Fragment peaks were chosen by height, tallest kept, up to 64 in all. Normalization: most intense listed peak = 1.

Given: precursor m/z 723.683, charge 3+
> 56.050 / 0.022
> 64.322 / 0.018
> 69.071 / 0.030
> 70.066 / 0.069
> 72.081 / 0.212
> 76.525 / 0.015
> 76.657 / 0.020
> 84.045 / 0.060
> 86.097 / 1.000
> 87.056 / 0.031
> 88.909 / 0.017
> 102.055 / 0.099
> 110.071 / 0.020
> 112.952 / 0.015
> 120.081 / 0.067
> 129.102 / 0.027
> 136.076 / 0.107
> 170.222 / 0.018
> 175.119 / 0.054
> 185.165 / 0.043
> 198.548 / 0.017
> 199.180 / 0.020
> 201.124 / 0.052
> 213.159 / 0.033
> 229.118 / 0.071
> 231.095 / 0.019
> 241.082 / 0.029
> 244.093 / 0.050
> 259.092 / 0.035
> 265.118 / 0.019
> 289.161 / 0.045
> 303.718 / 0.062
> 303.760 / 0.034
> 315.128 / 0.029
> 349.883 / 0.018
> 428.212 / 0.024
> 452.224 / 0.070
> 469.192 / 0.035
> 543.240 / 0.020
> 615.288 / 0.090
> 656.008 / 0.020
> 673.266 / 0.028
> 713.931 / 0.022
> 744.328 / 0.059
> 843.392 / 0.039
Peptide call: EELDADINEALIVEYYNR
Confidence: 90%
Matched intensity: 80%
Backbone bonds with an ion: 8 of 17
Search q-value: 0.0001
Measured neutral mass: 2168.027 Da
Ion assignments:
175.119	y1
289.161	y2
452.224	y3
615.288	y4
744.328	y5
843.392	y6
259.092	b2
673.266	b6
241.082	b2-H2O
469.192	b4-H2O
102.055	a1
231.095	a2
185.165	int(IV-CO)
201.124	int(LD-CO)
213.159	int(IV)
229.118	int(LD)
244.093	int(NE)
315.128	int(NEA)
428.212	int(INEA)
72.081	Imm-V
84.045	Imm-E-H2O
86.097	Imm-L/I
87.056	Imm-N
136.076	Imm-Y

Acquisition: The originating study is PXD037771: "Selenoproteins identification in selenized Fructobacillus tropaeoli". Species sampled: Fructobacillus tropaeoli. Sample conditions: strain: CRL 2034; material: cell-free extract; medium: MRSf; time: 24 h growth; extract: size-exclusion chromatography selenium peak fraction, trypsin digest. The proteins underwent trypsin digestion. Fragmentation by HCD; spectra measured on Q Exactive HF.